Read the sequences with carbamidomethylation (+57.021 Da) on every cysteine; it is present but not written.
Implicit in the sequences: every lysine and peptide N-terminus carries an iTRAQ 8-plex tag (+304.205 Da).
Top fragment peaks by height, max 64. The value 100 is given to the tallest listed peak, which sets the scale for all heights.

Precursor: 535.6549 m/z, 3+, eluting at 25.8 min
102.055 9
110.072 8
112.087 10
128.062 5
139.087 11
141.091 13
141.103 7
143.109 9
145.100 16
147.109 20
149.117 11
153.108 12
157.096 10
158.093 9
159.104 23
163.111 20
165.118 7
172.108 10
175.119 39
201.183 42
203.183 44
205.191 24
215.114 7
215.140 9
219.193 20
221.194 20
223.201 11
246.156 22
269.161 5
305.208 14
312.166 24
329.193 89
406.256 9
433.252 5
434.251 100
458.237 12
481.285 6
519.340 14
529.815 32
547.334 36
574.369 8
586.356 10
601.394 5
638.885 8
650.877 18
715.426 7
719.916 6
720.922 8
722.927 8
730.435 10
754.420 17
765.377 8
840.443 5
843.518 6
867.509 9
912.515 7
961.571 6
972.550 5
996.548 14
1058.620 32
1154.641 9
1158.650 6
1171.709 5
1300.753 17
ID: ELPAKEPGR
Est. probability: 99%
Alternative assignments: none close
Modified residues: only the fixed ones | Calculated monoisotopic mass: 1603.9507 Da | Mass error: -4.9 ppm | Matched intensity: 47% | Backbone bonds with an ion: 7 of 8 | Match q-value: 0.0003 | Measured neutral mass: 1603.943 Da | Order not fixed by the main ion series: P7-G8
Assignments:
102.06 → imm E
112.09 → imm R-NH3
158.09 → y1-NH3
175.12 → y1
215.11 → y2-NH3
312.17 → y3-NH3
329.19 → y3
406.26 → a1
434.25 → b1
458.24 → y4
481.29 → y6++
519.34 → a2
529.82 → y7++
547.33 → b2
574.37 → b5++
586.36 → y8++
601.39 → int(PAK)
638.89 → b6++
715.43 → b4
730.44 → int(PAKE)
961.57 → y6
1058.62 → y7
1171.71 → y8

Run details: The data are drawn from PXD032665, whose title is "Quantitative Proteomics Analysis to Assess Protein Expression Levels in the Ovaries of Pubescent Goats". Sampled organism(s): Capra hircus. Sample details: strain: Anhui white goat; material: ovary; itraq mix: prepubertal and pubertal ovaries. The proteins underwent trypsin digestion. The spectra were recorded on Q Exactive HF.